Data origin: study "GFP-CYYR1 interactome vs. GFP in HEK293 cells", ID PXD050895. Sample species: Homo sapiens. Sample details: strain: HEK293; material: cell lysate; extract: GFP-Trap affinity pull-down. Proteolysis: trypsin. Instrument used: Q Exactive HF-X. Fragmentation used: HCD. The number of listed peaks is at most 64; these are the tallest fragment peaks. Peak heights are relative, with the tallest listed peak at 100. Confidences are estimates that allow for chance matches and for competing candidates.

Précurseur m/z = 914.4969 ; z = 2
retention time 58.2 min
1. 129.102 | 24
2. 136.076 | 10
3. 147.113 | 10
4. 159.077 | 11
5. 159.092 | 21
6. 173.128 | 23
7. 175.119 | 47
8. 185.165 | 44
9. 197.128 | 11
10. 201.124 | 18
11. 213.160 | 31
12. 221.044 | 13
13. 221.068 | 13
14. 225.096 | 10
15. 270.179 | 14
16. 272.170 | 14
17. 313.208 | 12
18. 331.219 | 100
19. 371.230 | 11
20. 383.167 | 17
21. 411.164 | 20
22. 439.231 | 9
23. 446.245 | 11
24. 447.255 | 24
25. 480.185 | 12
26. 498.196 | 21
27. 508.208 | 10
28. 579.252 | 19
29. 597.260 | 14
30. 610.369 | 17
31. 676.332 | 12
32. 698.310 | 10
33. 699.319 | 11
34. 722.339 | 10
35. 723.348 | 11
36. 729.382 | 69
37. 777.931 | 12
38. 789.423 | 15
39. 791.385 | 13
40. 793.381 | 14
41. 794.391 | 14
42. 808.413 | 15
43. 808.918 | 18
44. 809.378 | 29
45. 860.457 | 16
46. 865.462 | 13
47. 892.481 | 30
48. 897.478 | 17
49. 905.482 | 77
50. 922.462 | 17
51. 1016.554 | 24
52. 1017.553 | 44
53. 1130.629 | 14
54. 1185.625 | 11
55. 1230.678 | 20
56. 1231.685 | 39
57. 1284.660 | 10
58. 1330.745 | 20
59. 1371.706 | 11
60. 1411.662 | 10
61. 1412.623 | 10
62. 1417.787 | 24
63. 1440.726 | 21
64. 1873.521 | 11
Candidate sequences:
#1 VLGTPVETIELTEDRR (firm)
Modifications: none | Formula: C78H134N22O28 | Monoisotopic mass: 1826.9738 Da | Error: +3.0 ppm | Share of listed intensity explained: 38% | Bonds covered: 8 of 15 | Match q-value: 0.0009 | From protein: Multifunctional protein CAD (CAD, P27708) | Organism: Homo sapiens | Order taken from the database: V1-L2, P5-E10, T12-E13
Interpreted peaks:
1. 129.102 | 24 = ?
2. 136.076 | 10 = ?
3. 147.113 | 10 = ?
4. 159.077 | 11 = ?
5. 159.092 | 21 = ?
6. 173.128 | 23 = ?
7. 175.119 | 47 = y1
8. 185.165 | 44 = a2
9. 197.128 | 11 = ?
10. 201.124 | 18 = ?
11. 213.160 | 31 = b2
12. 221.044 | 13 = ?
13. 221.068 | 13 = ?
14. 225.096 | 10 = ?
15. 270.179 | 14 = b3
16. 272.170 | 14 = ?
17. 313.208 | 12 = y2-H2O
18. 331.219 | 100 = y2
19. 371.230 | 11 = b4
20. 383.167 | 17 = ?
21. 411.164 | 20 = ?
22. 439.231 | 9 = ?
23. 446.245 | 11 = y3
24. 447.255 | 24 = ?
25. 480.185 | 12 = ?
26. 498.196 | 21 = ?
27. 508.208 | 10 = ?
28. 579.252 | 19 = ?
29. 597.260 | 14 = ?
30. 610.369 | 17 = ?
31. 676.332 | 12 = y5
32. 698.310 | 10 = ?
33. 699.319 | 11 = ?
34. 722.339 | 10 = ?
35. 723.348 | 11 = ?
36. 729.382 | 69 = y12 2+
37. 777.931 | 12 = ?
38. 789.423 | 15 = y6
39. 791.385 | 13 = ?
40. 793.381 | 14 = ?
41. 794.391 | 14 = ?
42. 808.413 | 15 = y14 2+
43. 808.918 | 18 = y14 2+ M+1
44. 809.378 | 29 = ?
45. 860.457 | 16 = ?
46. 865.462 | 13 = ?
47. 892.481 | 30 = ?
48. 897.478 | 17 = ?
49. 905.482 | 77 = prec-H2O 2+
50. 922.462 | 17 = ?
51. 1016.554 | 24 = ?
52. 1017.553 | 44 = ?
53. 1130.629 | 14 = ?
54. 1185.625 | 11 = ?
55. 1230.678 | 20 = ?
56. 1231.685 | 39 = ?
57. 1284.660 | 10 = ?
58. 1330.745 | 20 = ?
59. 1371.706 | 11 = ?
60. 1411.662 | 10 = ?
61. 1412.623 | 10 = ?
62. 1417.787 | 24 = ?
63. 1440.726 | 21 = y12-NH3
64. 1873.521 | 11 = ?
Likely interfering peptide: ASDHSVTLGVSYPQLPR/2 at m/z 913.97, with b2 159.077, y2 272.170, b4 411.164, b5 498.196, b6 597.260, y5 610.369, b7 698.310, y7 860.457, y9 1016.554, y11 1230.678